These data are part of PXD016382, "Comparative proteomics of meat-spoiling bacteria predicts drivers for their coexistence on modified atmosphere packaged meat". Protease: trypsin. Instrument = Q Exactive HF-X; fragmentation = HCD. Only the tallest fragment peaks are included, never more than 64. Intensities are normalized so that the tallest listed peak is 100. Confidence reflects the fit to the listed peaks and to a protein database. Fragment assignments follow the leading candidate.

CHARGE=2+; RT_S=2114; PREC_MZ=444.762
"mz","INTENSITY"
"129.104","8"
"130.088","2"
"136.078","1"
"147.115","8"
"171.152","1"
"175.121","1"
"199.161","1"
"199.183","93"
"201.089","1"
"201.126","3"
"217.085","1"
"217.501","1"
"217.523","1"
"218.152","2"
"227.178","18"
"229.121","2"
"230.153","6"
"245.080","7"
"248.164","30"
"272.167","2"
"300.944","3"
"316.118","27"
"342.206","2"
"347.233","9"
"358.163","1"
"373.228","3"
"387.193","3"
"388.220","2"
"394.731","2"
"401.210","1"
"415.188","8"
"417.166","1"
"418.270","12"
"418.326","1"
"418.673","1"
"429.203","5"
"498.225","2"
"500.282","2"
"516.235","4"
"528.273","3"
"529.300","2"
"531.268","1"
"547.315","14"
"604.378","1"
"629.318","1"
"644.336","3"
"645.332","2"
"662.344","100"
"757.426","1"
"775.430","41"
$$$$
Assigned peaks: 147.115 [y1 +K], 248.164 [y2 +T], 347.233 [y3 +V], 418.270 [y4 +A], 547.315 [y5 +E], 662.344 [y6 +D], 775.430 [y7 +L], 388.220 [y7++], 227.178 [b2 +LL], 342.206 [b3 +D], 129.104 [y1-H2O], 130.088 [y1-NH3], 230.153 [y2-H2O], 201.126 [y4-NH3++], 529.300 [y5-H2O], 644.336 [y6-H2O], 757.426 [y7-H2O], 199.183 [a2], 201.089 [int(EA)], 217.085 [int(DE-CO)], 229.121 [int(LD)], 245.080 [int(DE)], 316.118 [int(DEA)], 358.163 [int(LDE)], 401.210 [int(EAVT)], 415.188 [int(DEAV)], 429.203 [int(LDEA)]
Top hit: LLDEAVTK (high, 99%)
Formula: C39H69N9O14
Cleavages seen: 7 of 7
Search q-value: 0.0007
Stretches of unproven order: none